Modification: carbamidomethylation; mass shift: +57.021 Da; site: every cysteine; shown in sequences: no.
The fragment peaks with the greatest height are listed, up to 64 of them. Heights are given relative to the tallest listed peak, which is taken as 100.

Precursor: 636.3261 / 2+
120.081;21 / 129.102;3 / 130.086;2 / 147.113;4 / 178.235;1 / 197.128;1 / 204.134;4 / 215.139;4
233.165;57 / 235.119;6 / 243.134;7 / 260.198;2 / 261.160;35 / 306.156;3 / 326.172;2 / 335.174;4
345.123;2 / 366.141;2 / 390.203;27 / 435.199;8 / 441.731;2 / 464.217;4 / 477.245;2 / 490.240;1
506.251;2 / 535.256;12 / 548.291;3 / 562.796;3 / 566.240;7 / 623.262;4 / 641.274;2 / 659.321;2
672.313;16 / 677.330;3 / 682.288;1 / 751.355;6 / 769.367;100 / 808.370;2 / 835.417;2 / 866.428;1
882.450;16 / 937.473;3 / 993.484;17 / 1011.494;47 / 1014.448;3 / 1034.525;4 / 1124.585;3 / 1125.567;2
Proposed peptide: FIELPHAEMGK
Reliability: 99%
PTMs: none; Calculated mass: 1270.6380 Da; Protein match: Bifunctional glutamate/proline--tRNA ligase (LOC113498448, A0A7E5W0U1); Residues whose order the peaks leave open: none
Labelled peaks: 769.367 is y7; 233.165 is a2; 1011.494 is y9; 261.160 is b2; 390.203 is b3; 120.081 is imm. F; 993.484 is y9-H2O; 672.313 is y6; 882.450 is y8; 535.256 is y5; 435.199 is internal PHAE; 566.240 is internal PHAEM; 243.134 is internal IE; 751.355 is y7-H2O; 235.119 is internal PH; 204.134 is y2; 623.262 is internal PHAEMG; 464.217 is y4; 215.139 is internal IE-CO; 147.113 is y1; 335.174 is y3; 562.796 is y10++; 1124.585 is y10; 937.473 is b8; 129.102 is y1-H2O; 306.156 is internal PHA; 506.251 is y9++; 130.086 is y1-NH3; 441.731 is y8++; 477.245 is internal ELPH

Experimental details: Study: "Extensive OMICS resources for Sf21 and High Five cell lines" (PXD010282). Species in the dataset: Spodoptera frugiperda and Trichoplusia ni. Recorded for this sample: strain: High Five; material: cells; extract: tryptic peptides, high pH reversed-phase prefractionated; method: MaxQuant Andromeda peak list, HCD FTMS. The proteins had been digested by trypsin. The peak lists were processed by MaxQuant, which moves fragments of known charge to their 1+ m/z.